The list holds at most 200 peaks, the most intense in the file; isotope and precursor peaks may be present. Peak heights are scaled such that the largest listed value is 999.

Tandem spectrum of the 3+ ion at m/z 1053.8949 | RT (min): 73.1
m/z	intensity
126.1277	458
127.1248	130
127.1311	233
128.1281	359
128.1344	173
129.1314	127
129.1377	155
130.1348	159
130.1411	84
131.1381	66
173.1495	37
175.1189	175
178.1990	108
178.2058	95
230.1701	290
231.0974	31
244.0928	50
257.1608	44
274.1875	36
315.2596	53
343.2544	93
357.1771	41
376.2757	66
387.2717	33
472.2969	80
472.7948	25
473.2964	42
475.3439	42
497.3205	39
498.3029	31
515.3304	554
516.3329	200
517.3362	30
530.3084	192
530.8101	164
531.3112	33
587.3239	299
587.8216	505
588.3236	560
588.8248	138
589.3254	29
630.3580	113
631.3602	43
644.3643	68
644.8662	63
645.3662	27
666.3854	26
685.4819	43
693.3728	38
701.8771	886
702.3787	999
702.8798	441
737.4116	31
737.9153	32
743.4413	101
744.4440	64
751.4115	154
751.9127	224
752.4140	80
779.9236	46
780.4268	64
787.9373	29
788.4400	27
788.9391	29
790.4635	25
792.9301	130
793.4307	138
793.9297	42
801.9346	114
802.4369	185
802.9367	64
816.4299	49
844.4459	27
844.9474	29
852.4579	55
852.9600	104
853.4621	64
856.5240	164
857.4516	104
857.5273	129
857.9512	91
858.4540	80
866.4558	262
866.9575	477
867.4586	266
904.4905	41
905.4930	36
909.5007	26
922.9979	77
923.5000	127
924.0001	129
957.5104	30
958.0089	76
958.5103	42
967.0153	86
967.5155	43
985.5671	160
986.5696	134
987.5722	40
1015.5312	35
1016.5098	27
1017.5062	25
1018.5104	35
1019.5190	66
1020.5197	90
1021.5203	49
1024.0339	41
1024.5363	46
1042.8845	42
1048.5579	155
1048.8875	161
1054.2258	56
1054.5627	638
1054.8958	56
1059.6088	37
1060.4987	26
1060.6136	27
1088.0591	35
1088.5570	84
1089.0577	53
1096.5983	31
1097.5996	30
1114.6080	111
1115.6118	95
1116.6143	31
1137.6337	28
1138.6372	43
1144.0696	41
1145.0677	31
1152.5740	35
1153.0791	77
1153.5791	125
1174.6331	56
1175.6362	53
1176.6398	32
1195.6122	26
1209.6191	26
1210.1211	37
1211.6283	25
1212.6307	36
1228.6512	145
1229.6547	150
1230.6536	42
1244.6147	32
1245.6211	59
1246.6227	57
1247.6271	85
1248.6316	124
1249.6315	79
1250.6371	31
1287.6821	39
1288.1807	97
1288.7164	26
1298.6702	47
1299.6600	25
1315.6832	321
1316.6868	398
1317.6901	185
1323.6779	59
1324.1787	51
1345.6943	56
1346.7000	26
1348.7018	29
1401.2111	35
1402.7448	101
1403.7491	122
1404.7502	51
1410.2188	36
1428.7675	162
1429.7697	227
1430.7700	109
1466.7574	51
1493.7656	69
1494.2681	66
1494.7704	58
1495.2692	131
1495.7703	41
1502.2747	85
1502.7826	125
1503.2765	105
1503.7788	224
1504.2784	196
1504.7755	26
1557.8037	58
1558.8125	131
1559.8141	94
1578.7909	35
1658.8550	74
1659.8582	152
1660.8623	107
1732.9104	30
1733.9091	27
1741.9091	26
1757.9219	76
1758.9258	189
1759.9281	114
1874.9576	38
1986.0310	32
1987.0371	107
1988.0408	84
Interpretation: (tmt)-LEDK(tmt)DDLDVTELSNEELLDQLVR - 99%
Modifications: a TMT 6/10/11-plex tag on the N-terminus and a TMT 6/10/11-plex tag on K4
Formula: C130[13C]8H229N31[15N]2O50
Mass error: +0.9 ppm
Share of listed intensity explained: 71%
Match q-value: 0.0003
From protein: Lamina-associated polypeptide 2, isoforms alpha/zeta (Tmpo, Q61033)
Protein positions: 103-125
Organism: Mus musculus
Ion assignments: reporter ion = 126.1277, reporter ion = 127.1248, reporter ion = 127.1311, reporter ion = 128.1281, reporter ion = 128.1344, reporter ion = 129.1314, reporter ion = 129.1377, reporter ion = 130.1348, reporter ion = 130.1411, reporter ion = 131.1381, y1 = 175.1189, cleaved tag = 230.1701, int TE = 231.0974, int NE = 244.0928, y2-17 = 257.1608, y2 = 274.1875, a1 = 315.2596, b1 = 343.2544, int LDQ = 357.1771, y3 = 387.2717, b2 = 472.2969, b2 13C = 473.2964, y4-18 = 497.3205, y4-17 = 498.3029, y4 = 515.3304, y4 13C = 516.3329, y4 13C2 = 517.3362, b5(2+) = 530.3084, b5(2+) 13C = 530.8101, b5(2+) 13C2 = 531.3112, b3 = 587.3239, b6(2+) = 587.8216, b6(2+) 13C = 588.3236, b6(2+) 13C2 = 588.8248, b6(2+) 13C3 = 589.3254, y5 = 630.3580, y5 13C = 631.3602, b7(2+) = 644.3643, b7(2+) 13C = 644.8662, b7(2+) 13C2 = 645.3662, b8(2+) = 701.8771, b8(2+) 13C = 702.3787, b8(2+) 13C2 = 702.8798, y6 = 743.4413, y6 13C = 744.4440, b9(2+) = 751.4115, b9(2+) 13C = 751.9127, b9(2+) 13C2 = 752.4140, b10-18(2+) = 792.9301, b10-18(2+) 13C = 793.4307, b10-18(2+) 13C2 = 793.9297, b10(2+) = 801.9346, b10(2+) 13C = 802.4369, b10(2+) 13C2 = 802.9367, y7 = 856.5240, b11-18(2+) = 857.4516, y7 13C = 857.5273, b11-18(2+) 13C = 857.9512, y20(3+) = 858.4540, b11(2+) = 866.4558, b11(2+) 13C = 866.9575, b11(2+) 13C2 = 867.4586, b12(2+) = 922.9979, b12(2+) 13C = 923.5000, b12(2+) 13C2 = 924.0001, b13-18(2+) = 957.5104, b13-17(2+) = 958.0089, b13-17(2+) 13C = 958.5103, y8 = 985.5671, y8 13C = 986.5696, y8 13C2 = 987.5722, b5 = 1059.6088, b5 13C = 1060.6136, b15(2+) = 1088.0591, b15(2+) 13C = 1088.5570, b15(2+) 13C2 = 1089.0577, y9-18 = 1096.5983, y9-18 13C = 1097.5996, y9 = 1114.6080, y9 13C = 1115.6118, y9 13C2 = 1116.6143, b16-17(2+) = 1144.0696, b16(2+) = 1152.5740, b16(2+) 13C = 1153.0791, b16(2+) 13C2 = 1153.5791, b6 = 1174.6331, b6 13C = 1175.6362, b6 13C2 = 1176.6398, y10-17 = 1211.6283, y10-17 13C = 1212.6307, y10 = 1228.6512, y10 13C = 1229.6547, y10 13C2 = 1230.6536, y11 = 1315.6832, y11 13C = 1316.6868, y11 13C2 = 1317.6901, b8 = 1402.7448, b8 13C = 1403.7491, b8 13C2 = 1404.7502, y12 = 1428.7675, y12 13C = 1429.7697, y12 13C2 = 1430.7700, y13 = 1557.8037, y14 = 1658.8550, y15 = 1757.9219, y17 = 1986.0310

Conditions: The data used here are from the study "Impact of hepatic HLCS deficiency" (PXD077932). Sample origin: Mus musculus. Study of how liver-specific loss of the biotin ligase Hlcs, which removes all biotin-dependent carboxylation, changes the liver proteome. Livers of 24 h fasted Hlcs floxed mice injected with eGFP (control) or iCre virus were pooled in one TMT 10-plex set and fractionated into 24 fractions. Recorded for this sample: run type: fraction series; material: liver; genotype: Hlcs floxed; time: 24 h fasted; tmt mix: eGFP-injected control and iCre-injected Hlcs liver knockout; fraction: 15. Digestion was done with trypsin. The fragmentation method was HCD, and the measurements were made on Orbitrap Fusion Lumos.